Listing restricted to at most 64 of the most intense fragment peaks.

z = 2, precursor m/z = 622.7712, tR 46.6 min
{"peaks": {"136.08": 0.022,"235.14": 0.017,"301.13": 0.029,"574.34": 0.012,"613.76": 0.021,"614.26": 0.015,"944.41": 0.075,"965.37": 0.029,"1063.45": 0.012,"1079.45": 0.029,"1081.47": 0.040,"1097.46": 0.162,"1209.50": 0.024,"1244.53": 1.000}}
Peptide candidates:
- YHSQDRYEF [90%]
Modified residues: none
Elemental formula: C56H73N15O18
Monoisotopic mass: 1243.5258 Da
Precursor mass error: +1.6 ppm
Cleavages seen: 3 of 8
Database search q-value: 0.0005
Measured neutral mass: 1243.528 Da
Stretches of unproven order: S3-E8
Explained peaks:
m/z 136.08: imm(Y)
m/z 301.13: b2
m/z 613.76: precursor-H2O^2
m/z 614.26: precursor-NH3^2
m/z 944.41: y7
m/z 1063.45: y8-H2O
m/z 1079.45: b8
m/z 1081.47: y8
m/z 1244.53: precursor

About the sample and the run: The sample was prepared from Homo sapiens. Sample details: material: primary tumor tissue (colon); clinical group: colorectal adenocarcinoma; extract: HLA class I peptides (W6/32 immunoprecipitation). Peptides analyzed as is, no protease digest. The mass spectrometer was Orbitrap Ascend.